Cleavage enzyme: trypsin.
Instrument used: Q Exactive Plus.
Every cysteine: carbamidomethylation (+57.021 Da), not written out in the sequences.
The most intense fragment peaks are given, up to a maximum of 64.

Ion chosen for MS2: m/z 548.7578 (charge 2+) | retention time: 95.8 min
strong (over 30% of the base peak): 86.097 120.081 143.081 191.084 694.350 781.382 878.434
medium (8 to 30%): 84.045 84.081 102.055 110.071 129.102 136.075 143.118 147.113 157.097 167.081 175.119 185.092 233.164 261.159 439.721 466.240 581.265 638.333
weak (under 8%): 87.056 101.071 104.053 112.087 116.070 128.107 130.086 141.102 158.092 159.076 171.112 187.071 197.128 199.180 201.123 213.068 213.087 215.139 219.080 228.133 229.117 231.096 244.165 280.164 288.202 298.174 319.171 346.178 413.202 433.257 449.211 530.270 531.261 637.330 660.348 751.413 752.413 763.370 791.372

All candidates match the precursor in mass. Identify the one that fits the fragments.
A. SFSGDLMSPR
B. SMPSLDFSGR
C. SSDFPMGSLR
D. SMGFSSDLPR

The answer is B.

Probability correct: 99%
Peak identities: y1 175.12 | y3 319.17 | y4 466.24 | y5 581.27 | y6 694.35 | y7 781.38 | y8 878.43 | y8 2+ 439.72 | b2 219.08 | y1-NH3 158.09 | y4-NH3 449.21 | y7-H2O 763.37 | a2 191.08 | internal-PS-CO 157.10 | internal-PS-H2O 167.08 | internal-PS 185.09 | internal-SL 201.12 | internal-LD 229.12 | internal-PSL-H2O 280.16 | internal-PSL 298.17 | internal-PSLD 413.20 | immonium L/I 86.10 | immonium M 104.05 | immonium R-NH3 112.09 | immonium F 120.08